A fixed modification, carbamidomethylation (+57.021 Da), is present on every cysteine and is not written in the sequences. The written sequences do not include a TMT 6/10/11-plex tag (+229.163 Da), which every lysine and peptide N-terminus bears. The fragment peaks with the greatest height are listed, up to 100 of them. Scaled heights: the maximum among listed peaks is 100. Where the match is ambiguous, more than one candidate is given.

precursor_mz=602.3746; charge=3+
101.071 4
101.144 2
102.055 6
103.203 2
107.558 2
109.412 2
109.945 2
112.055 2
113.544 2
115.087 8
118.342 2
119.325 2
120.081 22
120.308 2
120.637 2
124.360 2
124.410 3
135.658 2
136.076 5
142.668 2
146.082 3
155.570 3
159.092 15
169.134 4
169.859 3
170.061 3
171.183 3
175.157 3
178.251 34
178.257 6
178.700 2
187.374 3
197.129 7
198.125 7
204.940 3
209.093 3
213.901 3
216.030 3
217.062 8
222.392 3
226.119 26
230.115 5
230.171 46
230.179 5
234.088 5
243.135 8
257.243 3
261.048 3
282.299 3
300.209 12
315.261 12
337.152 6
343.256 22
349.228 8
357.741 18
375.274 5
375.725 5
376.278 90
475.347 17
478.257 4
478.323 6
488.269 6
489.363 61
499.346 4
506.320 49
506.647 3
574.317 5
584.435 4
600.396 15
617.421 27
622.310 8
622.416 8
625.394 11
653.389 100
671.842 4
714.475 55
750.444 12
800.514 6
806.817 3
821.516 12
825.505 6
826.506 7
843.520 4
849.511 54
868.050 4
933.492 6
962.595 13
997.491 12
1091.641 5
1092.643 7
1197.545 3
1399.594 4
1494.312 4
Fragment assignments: 376.278 -> y1 +K | 489.363 -> y2 +L | 617.421 -> y3 +Q | 714.475 -> y4 +P | 357.741 -> y4²⁺ | 843.520 -> y5 +E | 343.256 -> b1 +L | 506.320 -> b2 +Y | 653.389 -> b3 +F | 750.444 -> b4 +P | 849.511 -> b5 +V | 962.595 -> b6 +L | 1091.641 -> b7 +E | 600.396 -> y3-NH3 | 349.228 -> y4-NH3²⁺ | 825.505 -> y5-H2O | 315.261 -> a1 | 478.323 -> a2 | 625.394 -> a3 | 821.516 -> a5 | 169.134 -> internal-PV-CO | 197.129 -> internal-PV | 198.125 -> internal-PQ-CO | 226.119 -> internal-PQ | 243.135 -> internal-LE | 101.071 -> imm Q | 102.055 -> imm E | 120.081 -> imm F | 136.076 -> imm Y | 230.171 -> whole tag | 1092.643 -> b7 iso1
Call: LYFPVLEPQLK
Confidence in the match: 99%
Mods: only the fixed ones; Formula: C83[13C]8H143N15[15N]2O20; Mass error: +6.4 ppm; Bond coverage: 10 of 10; Peptide ends: one end was not made by the enzyme

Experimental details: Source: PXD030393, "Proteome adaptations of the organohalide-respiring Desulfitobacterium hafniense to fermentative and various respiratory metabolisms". The sample was taken from Desulfitobacterium hafniense DCB-2. Recorded for this sample: strain: DCB-2; material: cells; extract: OFF-Gel peptide fraction; fraction: 07. The enzyme used for digestion was trypsin. Spectra from Orbitrap Fusion Lumos, fragmentation method HCD.